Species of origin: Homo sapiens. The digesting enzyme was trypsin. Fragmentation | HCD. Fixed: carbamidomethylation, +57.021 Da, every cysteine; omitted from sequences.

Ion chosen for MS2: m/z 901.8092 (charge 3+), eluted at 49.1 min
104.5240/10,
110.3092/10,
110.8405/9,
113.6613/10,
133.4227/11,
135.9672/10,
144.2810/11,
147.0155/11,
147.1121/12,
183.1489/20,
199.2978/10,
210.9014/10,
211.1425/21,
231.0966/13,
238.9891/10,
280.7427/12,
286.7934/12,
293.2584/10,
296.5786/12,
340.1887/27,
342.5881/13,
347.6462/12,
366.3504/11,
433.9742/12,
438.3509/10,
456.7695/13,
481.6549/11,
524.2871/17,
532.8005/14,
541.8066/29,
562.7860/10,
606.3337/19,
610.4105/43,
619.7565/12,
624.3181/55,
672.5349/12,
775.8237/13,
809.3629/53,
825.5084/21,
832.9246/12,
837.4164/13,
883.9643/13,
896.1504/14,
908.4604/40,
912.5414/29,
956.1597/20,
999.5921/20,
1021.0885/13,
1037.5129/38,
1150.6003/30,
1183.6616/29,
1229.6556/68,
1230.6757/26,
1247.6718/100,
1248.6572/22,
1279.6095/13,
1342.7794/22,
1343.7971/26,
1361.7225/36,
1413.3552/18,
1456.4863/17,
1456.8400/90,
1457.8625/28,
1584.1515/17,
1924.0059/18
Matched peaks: [(147.11, "y1 +K"), (809.36, "y7"), (908.46, "y8 +V"), (624.32, "y11++ +PIE"), (610.41, "b5"), (825.51, "b7 +SQ"), (912.54, "b8 +S"), (456.77, "b8++"), (1229.66, "b11 +STE"), (541.81, "b10-H2O++"), (606.33, "b11-H2O++"), (340.19, "internal PIE")]
Shortlist:
1) RIQVISQSSTELNPIEVAIDEM(ox)SK | 0.90
Elemental formula: C114H195N31O42S; Calculated monoisotopic mass: 2702.3797 Da; Protein: Dedicator of cytokinesis protein 10 (DOCK10, Q96BY6); Location: 2015-2038; Residues the ladder does not order: R1-I5, S6-Q7, S9-E11, L12-N13, P14-E16, A18-S23